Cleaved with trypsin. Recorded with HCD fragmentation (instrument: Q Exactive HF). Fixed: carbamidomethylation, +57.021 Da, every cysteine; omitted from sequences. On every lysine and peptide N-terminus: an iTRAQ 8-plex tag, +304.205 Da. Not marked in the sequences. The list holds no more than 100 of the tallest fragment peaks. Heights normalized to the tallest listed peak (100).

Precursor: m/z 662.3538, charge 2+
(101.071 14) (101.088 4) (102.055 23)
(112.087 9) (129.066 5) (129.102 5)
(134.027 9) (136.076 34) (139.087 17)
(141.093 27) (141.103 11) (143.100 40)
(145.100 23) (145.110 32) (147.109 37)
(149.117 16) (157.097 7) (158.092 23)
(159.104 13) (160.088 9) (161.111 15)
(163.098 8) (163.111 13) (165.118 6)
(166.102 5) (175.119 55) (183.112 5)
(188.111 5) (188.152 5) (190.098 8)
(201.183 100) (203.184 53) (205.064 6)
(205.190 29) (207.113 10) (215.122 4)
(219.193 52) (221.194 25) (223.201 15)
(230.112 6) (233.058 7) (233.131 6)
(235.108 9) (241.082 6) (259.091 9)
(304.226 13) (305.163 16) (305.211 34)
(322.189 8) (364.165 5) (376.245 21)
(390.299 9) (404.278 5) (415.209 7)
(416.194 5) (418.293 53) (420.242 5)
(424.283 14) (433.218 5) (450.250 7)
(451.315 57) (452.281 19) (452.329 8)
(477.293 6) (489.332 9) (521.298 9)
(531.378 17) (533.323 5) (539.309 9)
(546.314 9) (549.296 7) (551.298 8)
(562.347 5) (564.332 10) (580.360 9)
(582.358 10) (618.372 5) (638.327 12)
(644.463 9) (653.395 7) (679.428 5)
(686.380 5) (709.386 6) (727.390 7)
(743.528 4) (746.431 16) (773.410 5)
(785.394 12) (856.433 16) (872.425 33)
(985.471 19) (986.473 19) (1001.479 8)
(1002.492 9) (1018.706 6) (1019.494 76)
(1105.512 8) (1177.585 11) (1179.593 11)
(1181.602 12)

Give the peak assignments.
175.119 is y_1 | 322.189 is y_2 | 450.250 is y_3 | 551.298 is y_4 | 638.327 is y_5 | 785.394 is y_6 | 872.425 is y_7 | 452.281 is b_1 | 539.309 is b_2 | 686.380 is b_3 | 773.410 is b_4 | 158.092 is y_1-NH3 | 305.163 is y_2-NH3 | 433.218 is y_3-NH3 | 521.298 is b_2-H2O | 424.283 is a_1 | 101.071 is imm(Q) | 112.087 is imm(R-NH3) | 305.211 is intact tag

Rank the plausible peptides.
1. FSFSTQFR, probability 99%

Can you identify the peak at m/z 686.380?
m/z 686.380 is b_3: the first 3 residues (FSF), charge 1+.

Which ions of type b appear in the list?
b1, b2, b3 and b4.

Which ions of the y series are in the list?
y1, y2, y3, y4, y5, y6 and y7.

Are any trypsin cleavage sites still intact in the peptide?
It has none.